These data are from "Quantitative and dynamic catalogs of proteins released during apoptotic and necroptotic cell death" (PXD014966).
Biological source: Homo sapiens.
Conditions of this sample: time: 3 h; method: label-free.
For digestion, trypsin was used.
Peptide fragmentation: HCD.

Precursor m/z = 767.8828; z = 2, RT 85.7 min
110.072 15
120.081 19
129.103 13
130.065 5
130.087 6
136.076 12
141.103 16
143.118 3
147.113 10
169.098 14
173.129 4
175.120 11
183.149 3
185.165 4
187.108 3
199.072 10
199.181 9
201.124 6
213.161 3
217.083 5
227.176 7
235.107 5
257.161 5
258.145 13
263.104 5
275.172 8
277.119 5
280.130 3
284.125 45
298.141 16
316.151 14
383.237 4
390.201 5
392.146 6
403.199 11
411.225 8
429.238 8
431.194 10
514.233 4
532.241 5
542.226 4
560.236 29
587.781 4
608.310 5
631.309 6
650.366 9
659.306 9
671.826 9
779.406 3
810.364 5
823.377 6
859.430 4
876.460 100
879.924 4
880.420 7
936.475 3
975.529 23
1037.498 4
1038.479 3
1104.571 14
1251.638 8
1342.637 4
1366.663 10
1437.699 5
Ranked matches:
  PADFEVPETFLNR (confident, 99%)
Modifications: none; Calculated mass: 1533.7464 Da; Mass error: +3.1 ppm; Explained intensity: 60%; Cleavages seen: 9 of 12; From protein: Nucleolar protein 9 (NOP9, Q86U38); Organism: Homo sapiens; Precursor neutral mass: 1533.751 Da
Assigned peaks:
y(1): 175.120
y(5): 650.366
y(6): 779.406
y(7): 876.460
y(8): 975.529
y(9): 1104.571
y(10): 1251.638
y(11): 1366.663
y(12): 1437.699
b(2): 169.098
b(3): 284.125
b(4): 431.194
b(5): 560.236
b(6): 659.306
y(7)-NH3: 859.430
b(5)-H2O: 542.226
b(12)-H2O: 1342.637
a(2): 141.103
a(4): 403.199
a(5): 532.241
a(6): 631.309
internal DF-CO: 235.107
internal DF: 263.104
internal FE: 277.119
internal DFE: 392.146
imm. F: 120.081